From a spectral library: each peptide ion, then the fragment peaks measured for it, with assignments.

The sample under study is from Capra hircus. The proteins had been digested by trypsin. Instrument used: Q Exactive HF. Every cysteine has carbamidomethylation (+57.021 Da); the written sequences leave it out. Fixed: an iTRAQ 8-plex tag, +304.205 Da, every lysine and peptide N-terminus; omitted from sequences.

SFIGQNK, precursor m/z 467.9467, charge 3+
> 101.071[25%] <immonium Q>
> 102.055[5%]
> 110.071[9%]
> 129.066[14%]
> 129.102[6%]
> 130.086[5%]
> 136.076[42%]
> 139.087[19%]
> 141.066[5%]
> 141.091[36%]
> 141.104[19%]
> 143.108[22%]
> 145.101[42%]
> 147.109[69%]
> 149.116[22%]
> 152.035[4%]
> 153.109[31%]
> 157.098[6%]
> 159.104[14%]
> 163.112[15%]
> 165.118[8%]
> 169.061[12%]
> 175.119[7%]
> 181.061[4%]
> 186.087[14%]
> 201.183[41%]
> 203.184[30%]
> 205.191[13%]
> 206.101[5%]
> 219.193[32%]
> 221.195[21%]
> 223.202[9%]
> 226.083[8%]
> 283.105[6%]
> 284.087[4%]
> 304.225[34%]
> 305.208[53%] <tag ion>
> 328.141[5%]
> 330.148[6%]
> 338.207[9%]
> 362.231[5%]
> 364.247[7%] <a(1)>
> 374.230[75%]
> 388.283[6%]
> 391.242[5%]
> 392.241[87%] <b(1)>
> 440.278[56%]
> 451.315[37%] <y(1)>
> 461.300[8%]
> 493.304[14%]
> 509.299[4%]
> 511.315[57%] <a(2)>
> 521.299[45%] <b(2)-H2O>
> 538.314[6%]
> 539.309[100%] <b(2)>
> 548.333[6%] <y(2)-NH3>
> 551.298[6%]
> 565.357[27%] <y(2)>
> 624.396[14%] <a(3)>
> 652.396[16%] <b(3)>
> 709.413[9%] <b(4)>
> 733.408[8%] <y(4)-NH3>
> 750.437[8%] <y(4)>
> 771.387[8%]
How sure: almost certain